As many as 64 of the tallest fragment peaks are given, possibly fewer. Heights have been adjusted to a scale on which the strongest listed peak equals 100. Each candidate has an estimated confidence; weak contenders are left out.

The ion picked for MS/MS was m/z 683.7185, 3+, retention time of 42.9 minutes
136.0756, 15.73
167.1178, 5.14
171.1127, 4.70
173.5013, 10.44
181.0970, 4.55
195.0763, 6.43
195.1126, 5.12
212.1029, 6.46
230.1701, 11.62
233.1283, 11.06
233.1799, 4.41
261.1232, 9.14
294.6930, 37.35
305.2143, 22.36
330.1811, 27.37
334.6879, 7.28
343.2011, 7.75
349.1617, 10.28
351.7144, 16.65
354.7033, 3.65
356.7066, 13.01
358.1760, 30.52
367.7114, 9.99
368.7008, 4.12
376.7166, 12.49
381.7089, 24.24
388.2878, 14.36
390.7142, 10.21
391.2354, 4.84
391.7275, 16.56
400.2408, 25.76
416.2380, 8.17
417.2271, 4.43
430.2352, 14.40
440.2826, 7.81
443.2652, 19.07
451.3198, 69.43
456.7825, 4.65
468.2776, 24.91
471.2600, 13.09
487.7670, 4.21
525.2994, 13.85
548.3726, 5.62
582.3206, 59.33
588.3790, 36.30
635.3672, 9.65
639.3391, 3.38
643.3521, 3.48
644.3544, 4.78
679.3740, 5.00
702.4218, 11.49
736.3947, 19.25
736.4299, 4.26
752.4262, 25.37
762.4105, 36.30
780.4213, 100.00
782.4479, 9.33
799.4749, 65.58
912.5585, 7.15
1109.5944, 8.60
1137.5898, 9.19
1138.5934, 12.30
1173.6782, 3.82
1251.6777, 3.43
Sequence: [TMTpro]-YGGPTPPYIPNHK[TMTpro] [99%]
Calculated monoisotopic mass: 2048.1340 Da | Mass error: -0.2 ppm | Explained intensity: 73% | Backbone bonds with an ion: 10 of 12 | Protein: N-terminal EF-hand calcium-binding protein 2 (Necab2, F1LQY6) | Location: 217-229 | Precursor neutral mass: 2048.134 Da | Order taken from the database: P6-Y8
Fragment ions: 780.4213: b5, 451.3198: y1, 799.4749: y4, 582.3206: b3, 294.6930: y2(2+), 588.3790: y2, 762.4105: b5-H2O, 358.1760: internal PPY, 400.2408: y4(2+), 752.4262: a5, 468.2776: b1, 305.2143: cleaved tag, 351.7144: y3(2+), 391.7275: y4-NH3(2+), 136.0756: imm. Y, 525.2994: b2, 471.2600: internal PPYI, 1138.5934: b8 13C, 702.4218: y3, 233.1283: internal PY-CO, 349.1617: internal PNH, 635.3672: y8(2+), 782.4479: y4-NH3, 1137.5898: b8, 261.1232: internal PY, 1109.5944: a8, 440.2826: a1, 343.2011: y3-NH3(2+), 912.5585: y5, 212.1029: internal PN, 167.1178: internal PP-CO, 195.1126: internal PP, 679.3740: b4, 456.7825: y5(2+)

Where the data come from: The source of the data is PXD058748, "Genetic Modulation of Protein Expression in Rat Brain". The sample is from Rattus norvegicus. Experimental condition: material: whole brain. Enzyme: trypsin. Note that the data were acquired on Orbitrap Fusion with HCD fragmentation.